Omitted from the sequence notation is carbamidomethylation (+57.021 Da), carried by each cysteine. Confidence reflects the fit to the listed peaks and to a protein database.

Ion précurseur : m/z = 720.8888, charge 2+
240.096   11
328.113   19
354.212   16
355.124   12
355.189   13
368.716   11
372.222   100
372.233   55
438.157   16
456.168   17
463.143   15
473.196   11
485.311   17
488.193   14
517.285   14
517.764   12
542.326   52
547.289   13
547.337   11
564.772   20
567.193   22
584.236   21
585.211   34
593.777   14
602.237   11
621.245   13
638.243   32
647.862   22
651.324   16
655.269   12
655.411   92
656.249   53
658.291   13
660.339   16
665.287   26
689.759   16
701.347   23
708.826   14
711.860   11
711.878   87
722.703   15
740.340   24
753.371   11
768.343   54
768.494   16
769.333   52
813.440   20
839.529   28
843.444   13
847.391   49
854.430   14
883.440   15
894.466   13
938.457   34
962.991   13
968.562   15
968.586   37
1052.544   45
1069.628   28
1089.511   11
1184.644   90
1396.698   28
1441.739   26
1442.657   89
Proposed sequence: QQDTEAIIGIPQK (99%)
Modified residues: none; Molecular formula: C62H105N17O22; Precursor mass error: +0.7 ppm; Neutral mass: 1439.763 Da
Explained peaks: 372.222 -> y3 | 655.411 -> y6 | 1184.644 -> y11 | 711.878 -> p-H2O^2 | 768.343 -> b7-H2O | 656.249 -> b6-NH3 | 542.326 -> y5 | 769.333 -> b7-NH3 | 938.457 -> b9-H2O | 585.211 -> b5-NH3 | 839.529 -> y8 | 1069.628 -> y10 | 456.168 -> b4-NH3 | 354.212 -> y3-H2O | 768.494 -> y7 | 355.124 -> b3-NH3 | 655.269 -> b6-H2O | 473.196 -> b4 | 602.237 -> b5 | 240.096 -> b2-NH3

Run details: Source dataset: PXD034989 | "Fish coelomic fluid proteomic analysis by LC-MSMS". Enzymatic digestion was performed using trypsin. Tandem mass spectra were obtained on timsTOF Pro.